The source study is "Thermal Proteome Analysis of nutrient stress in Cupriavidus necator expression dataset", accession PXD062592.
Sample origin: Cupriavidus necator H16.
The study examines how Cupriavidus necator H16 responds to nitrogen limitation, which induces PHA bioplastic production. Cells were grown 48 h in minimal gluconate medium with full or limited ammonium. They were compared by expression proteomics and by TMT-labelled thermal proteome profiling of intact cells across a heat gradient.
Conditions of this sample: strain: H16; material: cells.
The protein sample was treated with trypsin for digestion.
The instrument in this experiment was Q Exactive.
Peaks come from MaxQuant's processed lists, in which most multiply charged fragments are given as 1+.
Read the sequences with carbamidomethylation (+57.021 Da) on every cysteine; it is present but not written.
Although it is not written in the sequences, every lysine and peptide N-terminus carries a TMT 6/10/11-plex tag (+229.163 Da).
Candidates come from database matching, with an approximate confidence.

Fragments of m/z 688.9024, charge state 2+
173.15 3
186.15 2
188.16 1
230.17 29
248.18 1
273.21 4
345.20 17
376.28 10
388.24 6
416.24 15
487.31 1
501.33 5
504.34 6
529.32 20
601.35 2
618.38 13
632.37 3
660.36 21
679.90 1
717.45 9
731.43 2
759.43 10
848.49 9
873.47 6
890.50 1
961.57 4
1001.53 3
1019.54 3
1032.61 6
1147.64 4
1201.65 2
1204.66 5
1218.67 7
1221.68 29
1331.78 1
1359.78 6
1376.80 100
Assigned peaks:
- y1, 376.28
- y2, 504.34
- y3, 618.38
- y4, 717.45
- y5, 848.49
- y6, 961.57
- y7, 1032.61
- b1, 345.20
- b2, 416.24
- b3, 529.32
- b4, 660.36
- b5, 759.43
- b6, 873.47
- b7, 1001.53
- y2-NH3, 487.31
- y3-NH3, 601.35
- a2, 388.24
- a3, 501.33
- a4, 632.37
- a5, 731.43
- parent-H2O(2+), 679.90
- parent, 1376.80
- whole tag, 230.17
Best candidate: DALMVNQK
Conf.: firm
Chemical formula: C54[13C]8H107N13[15N]2O17S
Monoisotopic mass: 1375.7899 Da
Mass error: +0.2 ppm
Backbone bonds with an ion: 7 of 7
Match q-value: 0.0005
From protein: Hypothetical lipoprotein (H16_B2304, Q0JYT8)
Protein's organism: Cupriavidus necator